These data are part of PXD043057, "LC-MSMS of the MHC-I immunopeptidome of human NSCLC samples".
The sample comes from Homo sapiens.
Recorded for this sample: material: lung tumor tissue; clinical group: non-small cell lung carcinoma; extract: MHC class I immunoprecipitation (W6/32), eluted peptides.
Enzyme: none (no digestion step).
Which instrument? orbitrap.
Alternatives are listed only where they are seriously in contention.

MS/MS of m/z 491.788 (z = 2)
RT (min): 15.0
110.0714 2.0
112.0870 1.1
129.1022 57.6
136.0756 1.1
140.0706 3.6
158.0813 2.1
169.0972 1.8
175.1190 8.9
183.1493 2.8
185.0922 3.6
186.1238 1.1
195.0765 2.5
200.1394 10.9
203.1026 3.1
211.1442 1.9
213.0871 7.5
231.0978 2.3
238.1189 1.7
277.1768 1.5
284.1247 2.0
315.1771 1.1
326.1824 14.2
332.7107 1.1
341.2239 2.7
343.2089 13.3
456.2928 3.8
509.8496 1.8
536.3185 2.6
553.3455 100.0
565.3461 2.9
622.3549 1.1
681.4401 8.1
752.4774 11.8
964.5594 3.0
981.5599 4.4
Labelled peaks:
175.12 → y1 +R
343.21 → y3 +PA
456.29 → y4 +I
553.35 → y5 +P
277.18 → y5 2+
681.44 → y6 +K
341.22 → y6 2+
752.48 → y7 +A
231.10 → b2 +ET
326.18 → y3-NH3
536.32 → y5-NH3
332.71 → y6-NH3 2+
213.09 → b2-H2O
284.12 → b3-H2O
622.35 → b6-H2O
203.10 → a2
169.10 → internal-PA
183.15 → internal-PI-CO
200.14 → internal-AK
211.14 → internal-PI
112.09 → imm. R-NH3
Match: ETAKPIPAR
Confidence: 0.99
Monoisotopic mass: 981.5607 Da | Explained intensity: 70% | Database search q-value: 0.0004 | Protein match: Rab3 GTPase-activating protein catalytic subunit (RAB3GAP1, Q15042)